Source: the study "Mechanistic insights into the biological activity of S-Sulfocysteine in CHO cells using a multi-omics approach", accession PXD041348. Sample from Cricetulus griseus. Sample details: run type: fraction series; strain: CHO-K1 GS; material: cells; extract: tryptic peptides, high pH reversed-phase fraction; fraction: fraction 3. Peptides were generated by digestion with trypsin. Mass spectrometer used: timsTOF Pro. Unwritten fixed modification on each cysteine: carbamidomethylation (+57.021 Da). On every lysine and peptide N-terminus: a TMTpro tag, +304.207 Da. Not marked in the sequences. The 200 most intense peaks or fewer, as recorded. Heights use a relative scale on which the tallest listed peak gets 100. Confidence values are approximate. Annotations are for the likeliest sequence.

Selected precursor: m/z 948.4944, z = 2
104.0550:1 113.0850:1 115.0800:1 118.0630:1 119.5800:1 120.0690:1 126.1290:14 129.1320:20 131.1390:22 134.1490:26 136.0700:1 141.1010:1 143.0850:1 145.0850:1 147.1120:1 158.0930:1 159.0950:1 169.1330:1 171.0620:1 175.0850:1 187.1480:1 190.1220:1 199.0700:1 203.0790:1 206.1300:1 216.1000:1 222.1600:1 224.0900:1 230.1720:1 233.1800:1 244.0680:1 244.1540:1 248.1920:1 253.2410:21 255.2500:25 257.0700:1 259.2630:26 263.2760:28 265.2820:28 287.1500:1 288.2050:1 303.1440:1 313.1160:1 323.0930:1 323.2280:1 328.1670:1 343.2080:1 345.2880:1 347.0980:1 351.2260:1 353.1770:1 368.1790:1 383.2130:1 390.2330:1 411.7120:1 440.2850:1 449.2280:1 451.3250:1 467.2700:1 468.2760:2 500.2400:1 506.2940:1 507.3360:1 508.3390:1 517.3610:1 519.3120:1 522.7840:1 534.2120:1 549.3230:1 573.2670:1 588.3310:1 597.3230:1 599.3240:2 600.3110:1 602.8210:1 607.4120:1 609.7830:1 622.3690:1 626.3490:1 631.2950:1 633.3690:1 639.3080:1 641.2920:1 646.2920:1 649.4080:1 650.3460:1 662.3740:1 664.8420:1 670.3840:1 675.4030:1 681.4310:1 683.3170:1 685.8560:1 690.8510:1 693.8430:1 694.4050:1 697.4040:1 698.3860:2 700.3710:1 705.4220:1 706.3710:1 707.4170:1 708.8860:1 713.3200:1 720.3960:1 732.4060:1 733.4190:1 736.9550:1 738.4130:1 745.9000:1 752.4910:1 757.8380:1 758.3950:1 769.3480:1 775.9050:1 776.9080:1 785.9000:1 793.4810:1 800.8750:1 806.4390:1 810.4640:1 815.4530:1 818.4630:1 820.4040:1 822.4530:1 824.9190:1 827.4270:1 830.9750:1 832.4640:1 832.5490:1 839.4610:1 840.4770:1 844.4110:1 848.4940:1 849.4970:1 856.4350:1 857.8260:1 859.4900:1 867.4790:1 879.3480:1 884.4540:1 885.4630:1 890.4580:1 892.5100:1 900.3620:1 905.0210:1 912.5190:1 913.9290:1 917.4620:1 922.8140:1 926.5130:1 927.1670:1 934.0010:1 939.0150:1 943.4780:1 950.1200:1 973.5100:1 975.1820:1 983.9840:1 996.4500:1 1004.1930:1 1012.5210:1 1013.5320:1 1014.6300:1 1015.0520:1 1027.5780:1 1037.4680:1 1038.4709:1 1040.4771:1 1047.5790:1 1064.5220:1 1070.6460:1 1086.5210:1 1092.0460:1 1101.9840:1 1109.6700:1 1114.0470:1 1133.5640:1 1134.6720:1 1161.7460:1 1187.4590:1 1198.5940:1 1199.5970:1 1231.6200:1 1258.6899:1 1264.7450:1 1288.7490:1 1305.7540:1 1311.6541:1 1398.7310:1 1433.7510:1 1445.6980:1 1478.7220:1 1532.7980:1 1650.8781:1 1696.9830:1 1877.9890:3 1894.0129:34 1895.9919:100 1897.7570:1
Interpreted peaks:
y1 +K 451.3250
y3 +MV 681.4310
y4 +E 810.4640
y6 +SD 1012.5210
y7 +W 1198.5940
b1 +Y 468.2760
b2 +M 599.3240
b3 +V 698.3860
b4 +W 884.4540
b6 +SD 1086.5210
b9 +EMV 1445.6980
a1 440.2850
a3 670.3840
precursor 1895.9919
imm. M 104.0550
reporter ion 126.1290
reporter ion 129.1320
reporter ion 131.1390
reporter ion 134.1490
b4 M+1 885.4630
y7 M+1 1199.5970
Match: YMVWSDEMVK
Confidence: 0.90
Chemical formula: C74[13C]14H136N14[15N]4O23S2 | Precursor mass error: -4.0 ppm | Cleavages seen: 7 of 9 | Protein match: GDP-fucose protein O-fucosyltransferase 1 (POFUT1, P83337) | Order not shown by the fragments: S5-D6, M8-V9